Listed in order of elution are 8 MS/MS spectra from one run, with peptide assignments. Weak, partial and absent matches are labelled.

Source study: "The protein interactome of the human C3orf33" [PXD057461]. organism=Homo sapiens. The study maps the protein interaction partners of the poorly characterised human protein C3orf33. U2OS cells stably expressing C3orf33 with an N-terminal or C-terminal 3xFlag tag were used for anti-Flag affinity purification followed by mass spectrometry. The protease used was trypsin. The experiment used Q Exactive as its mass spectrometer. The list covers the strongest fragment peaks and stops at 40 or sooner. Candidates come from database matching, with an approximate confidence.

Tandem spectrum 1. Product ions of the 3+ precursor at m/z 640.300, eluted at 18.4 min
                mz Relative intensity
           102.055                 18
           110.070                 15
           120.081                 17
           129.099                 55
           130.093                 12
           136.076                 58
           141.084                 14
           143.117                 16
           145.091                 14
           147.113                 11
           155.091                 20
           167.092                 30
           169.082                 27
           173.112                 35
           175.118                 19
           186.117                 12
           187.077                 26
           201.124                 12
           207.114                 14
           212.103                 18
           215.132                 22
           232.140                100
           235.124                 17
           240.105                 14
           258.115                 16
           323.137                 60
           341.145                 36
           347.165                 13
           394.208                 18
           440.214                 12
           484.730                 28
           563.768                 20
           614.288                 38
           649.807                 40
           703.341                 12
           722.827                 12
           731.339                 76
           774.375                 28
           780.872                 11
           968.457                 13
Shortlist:
- EGATVYATGTH(cam)AQVEDGR - 90%
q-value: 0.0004; Protein's organism: Homo sapiens; Measured neutral mass: 1917.878 Da
Fragment ions: 102.06 (a_1) | 110.07 (immonium H) | 136.08 (immonium Y) | 175.12 (y_1) | 201.12 (internal-TV) | 232.14 (y_2) | 341.15 (b_4-H2O) | 347.17 (y_3) | 440.21 (b_5-H2O) | 484.73 (y_8^2+) | 563.77 (y_10^2+) | 614.29 (y_11^2+) | 649.81 (y_12^2+) | 703.34 (y_6) | 722.83 (y_13-NH3^2+) | 731.34 (y_13^2+) | 774.38 (y_7) | 780.87 (y_14^2+) | 968.46 (y_8)

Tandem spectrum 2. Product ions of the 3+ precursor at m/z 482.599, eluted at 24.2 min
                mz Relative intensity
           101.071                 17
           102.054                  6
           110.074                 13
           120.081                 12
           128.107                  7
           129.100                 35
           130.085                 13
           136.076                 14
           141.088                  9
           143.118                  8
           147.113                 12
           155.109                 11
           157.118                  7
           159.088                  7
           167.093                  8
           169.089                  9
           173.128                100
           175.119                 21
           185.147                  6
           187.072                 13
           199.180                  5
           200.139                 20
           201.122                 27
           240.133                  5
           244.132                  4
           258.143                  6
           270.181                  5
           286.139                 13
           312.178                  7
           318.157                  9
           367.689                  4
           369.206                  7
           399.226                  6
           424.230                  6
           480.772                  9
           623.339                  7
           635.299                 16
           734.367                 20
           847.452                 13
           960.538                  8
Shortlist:
- TVEGVLIVH(cam)EHR - 50%
- TVEGVLIVHEH(cam)R - 10%
- TVEGVLIVHE(cam)HR - 10%
The fragments leave the site open.
Measured neutral mass: 1444.775 Da
Fragment ions (best match): 102.05 (immonium E) | 173.13 (a_2) | 175.12 (y_1) | 187.07 (internal-EG) | 201.12 (b_2) | 270.18 (internal-GVL) | 286.14 (internal-VEG) | 312.18 (y_2) | 318.16 (y_4^2+) | 367.69 (y_5^2+) | 399.23 (internal-EGVL) | 424.23 (y_6^2+) | 480.77 (y_7^2+) | 623.34 (y_10^2+) | 635.30 (y_4) | 734.37 (y_5) | 847.45 (y_6) | 960.54 (y_7)

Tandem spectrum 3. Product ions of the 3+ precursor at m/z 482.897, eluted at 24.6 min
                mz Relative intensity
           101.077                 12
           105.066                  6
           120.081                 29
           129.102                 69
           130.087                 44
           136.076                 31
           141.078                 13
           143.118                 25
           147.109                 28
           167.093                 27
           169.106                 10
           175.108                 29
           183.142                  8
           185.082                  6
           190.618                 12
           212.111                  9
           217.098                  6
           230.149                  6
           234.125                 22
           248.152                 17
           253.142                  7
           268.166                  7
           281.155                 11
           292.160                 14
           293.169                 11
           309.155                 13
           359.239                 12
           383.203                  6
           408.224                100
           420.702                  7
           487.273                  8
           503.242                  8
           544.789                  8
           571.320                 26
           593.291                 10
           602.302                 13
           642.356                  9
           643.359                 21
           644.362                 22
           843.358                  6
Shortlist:
- NFYQEH(cam)PDLAR - 40%
Measured neutral mass: 1445.669 Da
Fragment ions: 120.08 (immonium F) | 136.08 (immonium Y) | 234.13 (a_2) | 359.24 (y_3) | 383.20 (y_6^2+) | 503.24 (y_8-NH3^2+) | 571.32 (y_5) | 593.29 (y_9^2+)

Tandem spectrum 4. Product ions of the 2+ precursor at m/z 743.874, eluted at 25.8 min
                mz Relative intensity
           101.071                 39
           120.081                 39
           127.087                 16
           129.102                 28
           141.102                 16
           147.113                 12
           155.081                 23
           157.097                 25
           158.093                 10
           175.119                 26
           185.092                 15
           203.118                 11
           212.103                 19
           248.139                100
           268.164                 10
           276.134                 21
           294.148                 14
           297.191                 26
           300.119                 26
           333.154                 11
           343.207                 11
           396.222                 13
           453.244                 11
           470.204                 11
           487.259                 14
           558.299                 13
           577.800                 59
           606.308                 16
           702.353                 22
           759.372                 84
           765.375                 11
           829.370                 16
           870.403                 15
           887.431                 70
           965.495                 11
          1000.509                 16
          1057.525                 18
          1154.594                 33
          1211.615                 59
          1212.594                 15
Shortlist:
- (cam)-AFGPGLQGGSAGSPAR - 45%
Measured neutral mass: 1485.733 Da
Fragment ions: 101.07 (a_1) | 120.08 (immonium F) | 127.09 (internal-GP-CO) | 155.08 (internal-GP) | 157.10 (internal-SP-CO) | 158.09 (y_1-NH3) | 175.12 (y_1) | 185.09 (internal-SP) | 212.10 (internal-GPG) | 248.14 (a_2) | 268.16 (internal-PGL) | 276.13 (b_2) | 333.15 (b_3) | 343.21 (y_3) | 396.22 (internal-PGLQ) | 453.24 (internal-PGLQG) | 487.26 (y_5) | 558.30 (y_6) | 577.80 (y_13^2+) | 606.31 (y_14^2+) | 702.35 (y_8) | 759.37 (y_9) | 870.40 (y_10-NH3) | 887.43 (y_10) | 1000.51 (y_11) | 1057.53 (b_12) | 1154.59 (y_13) | 1211.62 (y_14)

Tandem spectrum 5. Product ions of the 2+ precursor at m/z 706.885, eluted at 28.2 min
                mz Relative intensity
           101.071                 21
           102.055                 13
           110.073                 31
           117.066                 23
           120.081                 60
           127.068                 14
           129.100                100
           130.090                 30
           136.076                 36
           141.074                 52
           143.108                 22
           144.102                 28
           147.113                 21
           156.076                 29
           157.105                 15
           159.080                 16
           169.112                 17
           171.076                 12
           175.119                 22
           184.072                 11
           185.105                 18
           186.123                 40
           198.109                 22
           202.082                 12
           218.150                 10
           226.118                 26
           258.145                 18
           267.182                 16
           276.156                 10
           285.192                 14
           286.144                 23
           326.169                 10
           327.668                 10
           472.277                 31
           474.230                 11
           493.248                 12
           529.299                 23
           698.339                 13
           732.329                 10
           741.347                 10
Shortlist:
- GKVE(cam)EVELPVEK - 15%
- GKVEE(cam)VELPVEK - 10%
- GKVEEVE(cam)LPVEK - 10%
The fragments leave the site open.
Measured neutral mass: 1411.755 Da
Fragment ions (best match): 102.06 (immonium E) | 147.11 (y_1) | 186.12 (b_2) | 258.15 (y_2-H2O) | 267.18 (b_3-H2O) | 276.16 (y_2) | 285.19 (b_3) | 472.28 (y_4)

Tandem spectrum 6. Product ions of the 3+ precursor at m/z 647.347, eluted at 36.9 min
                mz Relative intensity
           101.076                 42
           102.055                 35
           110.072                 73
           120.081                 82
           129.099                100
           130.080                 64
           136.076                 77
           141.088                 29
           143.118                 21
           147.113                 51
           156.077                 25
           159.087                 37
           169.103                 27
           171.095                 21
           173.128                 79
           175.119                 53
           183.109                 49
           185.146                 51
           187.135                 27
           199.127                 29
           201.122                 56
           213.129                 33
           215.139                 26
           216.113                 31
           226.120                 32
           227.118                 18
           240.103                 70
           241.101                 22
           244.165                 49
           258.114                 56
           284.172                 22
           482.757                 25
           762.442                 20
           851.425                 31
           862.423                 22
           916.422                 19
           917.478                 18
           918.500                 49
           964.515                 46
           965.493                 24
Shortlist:
- KLHDEDLLLVEGM(ox)SVPK at M+1 - 85%
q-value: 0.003; Protein's organism: Homo sapiens; Measured neutral mass: 1939.019 Da (M+1 peak)
Fragment ions: 102.06 (immonium E) | 110.07 (immonium H) | 147.11 (y_1) | 244.17 (y_2) | 482.76 (b_8^2+) | 851.43 (b_7) | 964.52 (b_8)

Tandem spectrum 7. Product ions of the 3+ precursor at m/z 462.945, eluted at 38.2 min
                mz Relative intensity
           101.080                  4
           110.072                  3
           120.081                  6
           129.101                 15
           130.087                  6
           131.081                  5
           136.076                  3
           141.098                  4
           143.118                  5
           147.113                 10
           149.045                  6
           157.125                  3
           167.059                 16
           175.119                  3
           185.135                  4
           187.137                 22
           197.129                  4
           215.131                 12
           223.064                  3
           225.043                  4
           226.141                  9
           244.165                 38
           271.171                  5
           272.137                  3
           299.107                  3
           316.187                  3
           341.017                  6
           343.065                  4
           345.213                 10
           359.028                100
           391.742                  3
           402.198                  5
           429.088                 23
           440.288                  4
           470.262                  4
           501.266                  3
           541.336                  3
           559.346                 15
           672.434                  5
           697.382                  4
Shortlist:
- (cam)-TKDVLTITLTPK - 65%
Measured neutral mass: 1385.813 Da
Fragment ions: 129.10 (y_1-H2O) | 130.09 (y_1-NH3) | 131.08 (a_1) | 147.11 (y_1) | 244.17 (y_2) | 271.17 (y_5-H2O^2+) | 316.19 (internal-TIT) | 345.21 (y_3) | 402.20 (b_3) | 440.29 (y_4-H2O) | 501.27 (b_4) | 541.34 (y_5-H2O) | 559.35 (y_5) | 672.43 (y_6) | 697.38 (b_6-H2O)

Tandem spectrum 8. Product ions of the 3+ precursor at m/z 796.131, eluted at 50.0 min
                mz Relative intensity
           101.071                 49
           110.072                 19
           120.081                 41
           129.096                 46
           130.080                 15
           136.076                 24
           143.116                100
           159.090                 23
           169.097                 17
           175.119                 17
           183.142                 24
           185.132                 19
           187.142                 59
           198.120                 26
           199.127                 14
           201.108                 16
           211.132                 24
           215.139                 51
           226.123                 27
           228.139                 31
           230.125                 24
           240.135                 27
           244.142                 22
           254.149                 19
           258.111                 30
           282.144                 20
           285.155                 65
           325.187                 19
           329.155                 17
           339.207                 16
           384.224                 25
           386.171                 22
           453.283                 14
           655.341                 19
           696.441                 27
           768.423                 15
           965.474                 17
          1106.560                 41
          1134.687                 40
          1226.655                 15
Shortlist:
- (cam)-LNVAAELVQGTVPLEVPQVKPK - 35%
Measured neutral mass: 2385.371 Da
Fragment ions: 101.07 (immonium Q) | 143.12 (a_1) | 285.16 (b_2) | 325.19 (internal-VPQ) | 384.22 (b_3) | 453.28 (internal-PQVK) | 655.34 (b_6) | 696.44 (y_6) | 768.42 (b_7) | 1134.69 (y_10)